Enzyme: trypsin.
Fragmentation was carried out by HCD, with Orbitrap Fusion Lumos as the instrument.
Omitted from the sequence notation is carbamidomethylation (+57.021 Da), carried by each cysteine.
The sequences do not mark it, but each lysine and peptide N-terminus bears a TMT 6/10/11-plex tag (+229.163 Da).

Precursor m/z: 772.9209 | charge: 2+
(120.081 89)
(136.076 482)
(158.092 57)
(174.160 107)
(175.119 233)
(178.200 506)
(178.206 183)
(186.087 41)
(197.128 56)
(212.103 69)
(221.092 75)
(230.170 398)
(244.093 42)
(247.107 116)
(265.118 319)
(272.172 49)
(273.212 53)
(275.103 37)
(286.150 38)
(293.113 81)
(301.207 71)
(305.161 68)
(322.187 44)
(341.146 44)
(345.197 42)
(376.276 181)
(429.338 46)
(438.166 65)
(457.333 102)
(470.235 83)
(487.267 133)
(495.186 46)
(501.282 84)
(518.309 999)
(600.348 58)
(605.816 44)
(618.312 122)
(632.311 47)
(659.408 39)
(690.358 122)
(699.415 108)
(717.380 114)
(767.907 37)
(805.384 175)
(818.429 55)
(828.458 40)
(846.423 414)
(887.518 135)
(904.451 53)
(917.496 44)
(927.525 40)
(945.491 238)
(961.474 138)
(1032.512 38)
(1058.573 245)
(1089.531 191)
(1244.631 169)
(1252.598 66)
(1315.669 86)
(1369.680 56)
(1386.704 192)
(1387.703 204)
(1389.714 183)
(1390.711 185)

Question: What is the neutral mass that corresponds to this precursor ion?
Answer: Subtract 1.00728 from the m/z and multiply the result by 2: 1543.827 Da.

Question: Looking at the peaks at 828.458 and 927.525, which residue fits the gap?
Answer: Gap 99.067: valine (V), residue mass 99.068.

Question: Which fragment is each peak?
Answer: 158.092 [y1-NH3+] | 175.119 [y1+] | 230.170 [whole tag] | 273.212 [a1+] | 286.150 [y2-NH3+] | 301.207 [b1+] | 470.235 [y4-NH3+] | 487.267 [b3+] | 600.348 [y5+] | 618.312 [b4+] | 699.415 [y6+] | 717.380 [b5+] | 818.429 [a6+] | 828.458 [y7+] | 846.423 [b6+] | 917.496 [a7+] | 927.525 [y8+] | 945.491 [b7+] | 1058.573 [b8+] | 1244.631 [y11+]

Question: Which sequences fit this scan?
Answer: AGEMVEVLPSQR
Assignment confidence: very high, 99%

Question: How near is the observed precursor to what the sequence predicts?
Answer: A theoretical m/z of 772.9188 puts the error at +2.7 ppm.